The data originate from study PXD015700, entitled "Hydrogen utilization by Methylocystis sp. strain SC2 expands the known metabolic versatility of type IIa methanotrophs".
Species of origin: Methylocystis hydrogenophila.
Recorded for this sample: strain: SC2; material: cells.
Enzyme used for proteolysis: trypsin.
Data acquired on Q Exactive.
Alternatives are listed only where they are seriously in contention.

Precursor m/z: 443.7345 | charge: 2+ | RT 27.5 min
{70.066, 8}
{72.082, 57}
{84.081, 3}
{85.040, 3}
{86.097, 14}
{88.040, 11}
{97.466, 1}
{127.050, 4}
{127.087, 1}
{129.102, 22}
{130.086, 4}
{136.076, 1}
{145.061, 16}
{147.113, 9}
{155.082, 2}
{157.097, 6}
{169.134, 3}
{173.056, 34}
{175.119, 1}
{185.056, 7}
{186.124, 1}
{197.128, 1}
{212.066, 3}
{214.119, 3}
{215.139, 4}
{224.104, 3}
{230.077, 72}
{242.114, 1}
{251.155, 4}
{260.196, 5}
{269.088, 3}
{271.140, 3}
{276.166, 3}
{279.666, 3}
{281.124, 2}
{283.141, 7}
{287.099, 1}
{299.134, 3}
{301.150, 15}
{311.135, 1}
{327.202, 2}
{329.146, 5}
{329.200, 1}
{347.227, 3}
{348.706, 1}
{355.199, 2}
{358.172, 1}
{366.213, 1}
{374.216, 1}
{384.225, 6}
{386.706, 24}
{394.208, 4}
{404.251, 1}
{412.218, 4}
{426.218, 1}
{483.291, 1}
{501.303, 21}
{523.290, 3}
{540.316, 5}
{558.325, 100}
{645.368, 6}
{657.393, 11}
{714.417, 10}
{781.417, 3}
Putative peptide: DGGVGPGSIK
Match confidence: 99%
Molecular formula: C37H63N11O14; Calculated mass: 885.4556 Da; Bonds covered: 8 of 9; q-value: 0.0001; Neutral mass: 885.454 Da; Order not shown by the fragments: D1-G2
Annotated peaks:
558.325 → y6
230.077 → b3
72.082 → immonium V
173.056 → b2
129.102 → y1-H2O
501.303 → y5
145.061 → a2
301.150 → a4
86.097 → immonium L/I
88.040 → a1
657.393 → y7
714.417 → y8
147.113 → y1
70.066 → immonium P
157.097 → GV internal
540.316 → y6-H2O
260.196 → y2
329.146 → b4
251.155 → y5²⁺
130.086 → y1-NH3
299.134 → GPGS internal
84.081 → immonium K-NH3
279.666 → y6²⁺
212.066 → b3-H2O
214.119 → GGV internal
271.140 → GGVG internal
347.227 → y3
224.104 → PGS-H2O internal
155.082 → GP internal
355.199 → PGSI internal
404.251 → y4
242.114 → PGS internal
329.200 → y7²⁺
311.135 → b4-H2O
127.087 → GP-CO internal
483.291 → y5-H2O
348.706 → y8-H2O²⁺